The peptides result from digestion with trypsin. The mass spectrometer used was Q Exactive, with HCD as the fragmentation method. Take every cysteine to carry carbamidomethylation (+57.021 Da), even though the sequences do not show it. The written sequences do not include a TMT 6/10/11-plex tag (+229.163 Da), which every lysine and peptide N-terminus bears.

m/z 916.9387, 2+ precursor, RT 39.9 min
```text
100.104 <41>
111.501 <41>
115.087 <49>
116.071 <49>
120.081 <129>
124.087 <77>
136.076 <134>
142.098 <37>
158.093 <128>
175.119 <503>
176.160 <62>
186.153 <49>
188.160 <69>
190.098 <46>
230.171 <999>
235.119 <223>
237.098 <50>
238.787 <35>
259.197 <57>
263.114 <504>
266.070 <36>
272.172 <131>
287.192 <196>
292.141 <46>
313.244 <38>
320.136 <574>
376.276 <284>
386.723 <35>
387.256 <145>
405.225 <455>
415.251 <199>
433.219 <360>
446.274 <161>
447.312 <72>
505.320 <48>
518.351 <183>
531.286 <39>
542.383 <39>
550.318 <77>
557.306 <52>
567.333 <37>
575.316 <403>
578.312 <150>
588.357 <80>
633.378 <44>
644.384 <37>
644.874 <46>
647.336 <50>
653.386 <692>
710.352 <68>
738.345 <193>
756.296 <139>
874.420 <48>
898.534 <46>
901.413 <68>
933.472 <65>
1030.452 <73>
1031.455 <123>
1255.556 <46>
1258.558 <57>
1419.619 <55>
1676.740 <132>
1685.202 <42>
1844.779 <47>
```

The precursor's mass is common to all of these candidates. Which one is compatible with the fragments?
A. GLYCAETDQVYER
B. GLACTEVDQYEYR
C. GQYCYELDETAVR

Answer: C
The counts of b and y ions that match are 2 for A, 2 for B and 11 for C.

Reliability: near certain, 99%
Fragment annotation: imm. Y (136.076); y1-NH3 (158.093); y1 (175.119); tag ion (230.171); a1 (259.197); b1 (287.192); a2 (387.256); b2 (415.251); y4 (446.274); a3 (550.318); y5-H2O (557.306); y5 (575.316); b3 (578.312); a4 (710.352); b4 (738.345); b5 (901.413); b6 (1030.452); y10 (1255.556); b8 (1258.558)